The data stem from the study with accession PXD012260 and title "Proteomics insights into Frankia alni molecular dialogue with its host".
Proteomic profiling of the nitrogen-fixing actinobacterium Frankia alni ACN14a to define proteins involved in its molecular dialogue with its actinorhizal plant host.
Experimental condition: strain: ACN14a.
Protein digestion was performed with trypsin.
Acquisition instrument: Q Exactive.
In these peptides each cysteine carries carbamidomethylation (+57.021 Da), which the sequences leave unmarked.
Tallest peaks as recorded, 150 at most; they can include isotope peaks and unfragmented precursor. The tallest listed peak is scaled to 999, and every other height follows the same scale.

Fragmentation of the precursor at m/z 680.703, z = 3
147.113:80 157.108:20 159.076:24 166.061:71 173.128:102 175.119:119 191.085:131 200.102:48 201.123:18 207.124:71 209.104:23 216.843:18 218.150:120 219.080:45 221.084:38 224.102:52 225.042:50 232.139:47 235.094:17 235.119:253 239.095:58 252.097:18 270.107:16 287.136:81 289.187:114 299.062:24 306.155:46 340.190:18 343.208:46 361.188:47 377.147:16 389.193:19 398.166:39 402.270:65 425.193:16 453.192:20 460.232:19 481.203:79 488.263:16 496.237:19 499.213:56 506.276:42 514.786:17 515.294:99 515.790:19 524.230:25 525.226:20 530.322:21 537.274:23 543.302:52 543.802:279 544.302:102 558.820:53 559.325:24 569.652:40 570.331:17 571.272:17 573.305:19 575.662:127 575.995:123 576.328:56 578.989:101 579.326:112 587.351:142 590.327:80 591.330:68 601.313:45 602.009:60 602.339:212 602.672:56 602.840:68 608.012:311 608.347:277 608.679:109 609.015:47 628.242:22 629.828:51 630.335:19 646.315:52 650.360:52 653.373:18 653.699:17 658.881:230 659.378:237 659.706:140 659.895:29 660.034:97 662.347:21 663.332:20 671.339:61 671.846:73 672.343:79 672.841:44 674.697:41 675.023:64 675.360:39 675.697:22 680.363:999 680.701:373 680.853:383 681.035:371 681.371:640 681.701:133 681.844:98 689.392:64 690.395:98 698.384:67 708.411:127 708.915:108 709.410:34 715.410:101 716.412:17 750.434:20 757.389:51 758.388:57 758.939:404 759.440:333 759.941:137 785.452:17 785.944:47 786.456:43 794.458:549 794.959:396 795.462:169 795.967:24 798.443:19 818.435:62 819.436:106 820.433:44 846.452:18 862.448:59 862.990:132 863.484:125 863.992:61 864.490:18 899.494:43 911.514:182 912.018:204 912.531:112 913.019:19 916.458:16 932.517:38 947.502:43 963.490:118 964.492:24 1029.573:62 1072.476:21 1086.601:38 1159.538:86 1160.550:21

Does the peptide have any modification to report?
Yes, namely oxidation on M1.

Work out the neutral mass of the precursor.
2039.087 Da, where the mass equals 3 times (m/z − 1.00728).

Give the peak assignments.
y1 at 175.119 | y3 at 343.208 | y11 2+ at 558.820 | y12 2+ at 602.339 | y13 2+ at 658.881 | y14 2+ at 708.411 | y15 2+ at 758.939 | y16 2+ at 794.458 | y17 2+ at 862.990 | y17 3+ at 575.662 | y18 2+ at 911.514 | y18 3+ at 608.012 | b2 at 219.080 | b4 at 453.192 | b5 at 524.230 | y1-H2O at 157.108 | y15-NH3 2+ at 750.434 | y16-H2O 2+ at 785.452 | y16-NH3 2+ at 785.944 | b4-CH4SO at 389.193 | b5-CH4SO at 460.232 | a2 at 191.085 | a4 at 425.193 | a5 at 496.237 | parent-H2O 3+ at 674.697 | parent-NH3 3+ at 675.023 | parent 3+ at 680.701 | internal APH at 306.155 | internal PHATV at 506.276 | y11 2+ M+1 at 559.325 | y17 3+ M+1 at 575.995 | y17 3+ M+2 at 576.328 | y12 2+ M+1 at 602.840 | y18 3+ M+1 at 608.347 | y18 3+ M+2 at 608.679 | y18 3+ M+3 at 609.015 | y13 2+ M+1 at 659.378 | parent-NH3 3+ M+1 at 675.360 | parent-NH3 3+ M+2 at 675.697 | parent 3+ M+1 at 681.035 | parent 3+ M+2 at 681.371 | parent 3+ M+3 at 681.701 | y14 2+ M+1 at 708.915 | y14 2+ M+2 at 709.410 | y15 2+ M+1 at 759.440 | y15 2+ M+2 at 759.941 | y16 2+ M+1 at 794.959 | y16 2+ M+2 at 795.462 | y16 2+ M+3 at 795.967 | y17 2+ M+1 at 863.484 | y17 2+ M+2 at 863.992 | y17 2+ M+3 at 864.490 | y18 2+ M+1 at 912.018

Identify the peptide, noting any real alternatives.
M(ox)APHATVLSGPAAIAHRPAR
ID confidence: 99%
Not ruled out: none in contention